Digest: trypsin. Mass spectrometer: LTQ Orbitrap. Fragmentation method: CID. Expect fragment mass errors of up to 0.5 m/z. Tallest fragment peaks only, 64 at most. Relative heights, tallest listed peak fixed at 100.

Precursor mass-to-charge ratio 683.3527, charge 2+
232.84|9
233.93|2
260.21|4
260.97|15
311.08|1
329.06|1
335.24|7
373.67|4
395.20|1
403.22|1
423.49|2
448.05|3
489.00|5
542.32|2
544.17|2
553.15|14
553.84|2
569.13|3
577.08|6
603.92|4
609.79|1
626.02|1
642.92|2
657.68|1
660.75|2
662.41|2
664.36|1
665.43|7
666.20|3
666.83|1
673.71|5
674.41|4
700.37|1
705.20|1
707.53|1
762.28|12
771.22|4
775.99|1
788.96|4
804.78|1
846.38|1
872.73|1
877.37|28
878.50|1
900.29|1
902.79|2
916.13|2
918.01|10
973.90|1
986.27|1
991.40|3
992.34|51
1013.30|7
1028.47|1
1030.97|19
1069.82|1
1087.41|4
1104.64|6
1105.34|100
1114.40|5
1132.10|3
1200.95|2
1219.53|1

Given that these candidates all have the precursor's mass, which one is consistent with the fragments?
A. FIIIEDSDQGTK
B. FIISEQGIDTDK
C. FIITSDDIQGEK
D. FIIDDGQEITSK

D

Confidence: 99%
Ions assigned:
1105.34  y10
992.34  y9
877.37  y8
260.97  b2
553.15  y10^2
762.28  y7
918.01  b8
232.84  a2
1013.30  b9-18
335.24  y3
577.08  y5
489.00  b4
1114.40  b10-18
1087.41  y10-18
771.22  b7-18
674.41  p-18^2
448.05  y4
878.50  y8 13C